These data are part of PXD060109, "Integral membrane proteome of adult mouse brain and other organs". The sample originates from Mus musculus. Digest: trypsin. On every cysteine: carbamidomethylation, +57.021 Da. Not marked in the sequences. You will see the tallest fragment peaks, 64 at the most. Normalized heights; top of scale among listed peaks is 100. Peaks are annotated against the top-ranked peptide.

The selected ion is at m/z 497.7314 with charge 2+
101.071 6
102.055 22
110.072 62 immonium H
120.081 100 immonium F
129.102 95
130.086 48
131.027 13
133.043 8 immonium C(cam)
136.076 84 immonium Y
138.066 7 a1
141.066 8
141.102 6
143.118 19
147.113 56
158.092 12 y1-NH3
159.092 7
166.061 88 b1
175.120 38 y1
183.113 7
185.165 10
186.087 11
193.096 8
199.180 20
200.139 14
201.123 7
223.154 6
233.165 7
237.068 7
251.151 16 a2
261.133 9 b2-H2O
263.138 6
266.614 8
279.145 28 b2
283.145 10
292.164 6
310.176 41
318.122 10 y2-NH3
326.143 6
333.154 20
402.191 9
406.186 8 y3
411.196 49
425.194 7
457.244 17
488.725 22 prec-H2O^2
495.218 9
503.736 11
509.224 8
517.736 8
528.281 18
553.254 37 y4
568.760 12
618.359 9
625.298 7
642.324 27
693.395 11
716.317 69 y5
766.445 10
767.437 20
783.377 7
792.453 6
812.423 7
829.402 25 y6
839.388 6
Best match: [+27.9949]-HLYFACR
Estimated probability: 85%
Lower-ranked matches: none of these (confidence 15%)
Modifications: formylation on the N-terminus; Molecular formula: C45H63N13O11S; Intensity explained: 46%; Cleavages seen: 5 of 6; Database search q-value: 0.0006; Protein's organism: Mus musculus